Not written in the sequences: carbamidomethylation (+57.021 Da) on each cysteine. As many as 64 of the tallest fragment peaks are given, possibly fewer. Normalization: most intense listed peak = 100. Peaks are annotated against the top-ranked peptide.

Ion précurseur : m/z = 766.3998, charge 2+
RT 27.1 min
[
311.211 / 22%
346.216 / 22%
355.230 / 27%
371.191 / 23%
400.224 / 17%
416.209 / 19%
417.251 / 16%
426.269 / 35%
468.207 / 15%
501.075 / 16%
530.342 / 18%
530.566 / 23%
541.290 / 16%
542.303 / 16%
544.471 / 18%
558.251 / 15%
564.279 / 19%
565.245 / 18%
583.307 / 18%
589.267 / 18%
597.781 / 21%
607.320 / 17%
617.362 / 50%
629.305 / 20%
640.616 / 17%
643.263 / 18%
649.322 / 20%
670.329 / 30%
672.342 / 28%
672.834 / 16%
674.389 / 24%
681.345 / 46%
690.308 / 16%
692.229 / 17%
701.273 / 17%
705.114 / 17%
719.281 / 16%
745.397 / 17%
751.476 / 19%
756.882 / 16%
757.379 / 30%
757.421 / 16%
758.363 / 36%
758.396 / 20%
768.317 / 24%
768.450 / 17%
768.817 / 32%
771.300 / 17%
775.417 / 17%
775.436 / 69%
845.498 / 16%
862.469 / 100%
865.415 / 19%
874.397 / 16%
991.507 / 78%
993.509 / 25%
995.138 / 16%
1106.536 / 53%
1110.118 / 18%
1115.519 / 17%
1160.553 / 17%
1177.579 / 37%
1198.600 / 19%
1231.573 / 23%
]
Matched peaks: y2+ +K(+43.01)R (346.216); y3+ +A (417.251); y4+ +I (530.342); y5+ +S (617.362); y6+ +G (674.389); y7+ +T (775.436); y8+ +S (862.469); y9+ +E (991.507); y10+ +D (1106.536); y11+ +A (1177.579); y13++ +LA (681.345); b4+ (355.230); b5+ +A (426.269); b6+ +D (541.290); b7+ +E (670.329); b8+ +S (757.379); y3-NH3+ (400.224); y7-H2O+ (757.421); y7-NH3+ (758.396); y11-NH3+ (1160.553); y12-NH3+ (1231.573); y13-H2O++ (672.342); y13-NH3++ (672.834); int(LAAD) (371.191)
Match: GILAADESTGSIAK(+43.01)R
Probability: 90%
Lower-ranked matches: n/a
Modifications: carbamylation on K14; Calculated monoisotopic mass: 1530.8002 Da; Precursor error: -9.9 ppm; Matched intensity: 52%; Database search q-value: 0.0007; Neutral mass: 1530.785 Da; Residues whose order the peaks leave open: G1-I2, L3-A4, K14-R15

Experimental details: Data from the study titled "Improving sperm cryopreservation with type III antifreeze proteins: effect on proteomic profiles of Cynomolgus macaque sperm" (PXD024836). Conditions of this sample: organism: Macaca fascicularis; material: sperm. Proteins were subjected to digestion with trypsin. The experiment used timsTOF Pro as its mass spectrometer.